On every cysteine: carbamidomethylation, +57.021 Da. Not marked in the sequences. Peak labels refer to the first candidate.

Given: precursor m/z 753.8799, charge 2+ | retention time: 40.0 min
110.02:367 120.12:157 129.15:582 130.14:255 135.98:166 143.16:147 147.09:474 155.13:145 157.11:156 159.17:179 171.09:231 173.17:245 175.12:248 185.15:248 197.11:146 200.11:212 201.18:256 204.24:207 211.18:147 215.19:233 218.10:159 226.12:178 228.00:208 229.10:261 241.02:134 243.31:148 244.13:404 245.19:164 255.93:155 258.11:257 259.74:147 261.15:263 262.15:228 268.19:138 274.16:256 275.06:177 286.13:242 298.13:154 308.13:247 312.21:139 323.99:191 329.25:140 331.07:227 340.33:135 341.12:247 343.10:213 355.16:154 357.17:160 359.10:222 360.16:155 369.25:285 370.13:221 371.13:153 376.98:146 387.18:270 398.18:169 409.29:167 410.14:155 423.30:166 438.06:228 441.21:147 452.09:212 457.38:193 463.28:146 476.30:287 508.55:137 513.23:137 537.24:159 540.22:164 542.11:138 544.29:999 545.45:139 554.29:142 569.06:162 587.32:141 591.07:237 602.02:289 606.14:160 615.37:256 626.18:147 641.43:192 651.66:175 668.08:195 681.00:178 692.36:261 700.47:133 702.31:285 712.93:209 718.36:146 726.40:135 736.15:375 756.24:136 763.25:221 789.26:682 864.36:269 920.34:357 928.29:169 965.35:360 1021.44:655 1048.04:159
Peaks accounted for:
129.15: y1-18
147.09: y1
173.17: a2
201.18: b2
229.10: y2-17
286.13: y3-17
298.13: b3-18
355.16: b4-18
360.16: y4
544.29: y6
545.45: y6+i
587.32: b6
615.37: y7
702.31: y8
718.36: b7
789.26: y9
920.34: y10
1021.44: y11
Sequence: VTDGLTMSSAPSGGVK
Assignment confidence: firm
Modified residues: none
Chemical formula: C62H107N17O24S
Mass error: +3.8 ppm
Share of listed intensity explained: 28%
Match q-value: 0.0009
Species: Salmonella phage
Measured neutral mass: 1505.745 Da

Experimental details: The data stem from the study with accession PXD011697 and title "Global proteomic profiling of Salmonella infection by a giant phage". Sample origin: Salmonella phage SPN3US. Experimental condition: material: cells; medium: M9CA medium with glucose. The protein sample was treated with trypsin for digestion. Spectra from Orbitrap Fusion Lumos. Fragment tolerance: 0.5 m/z.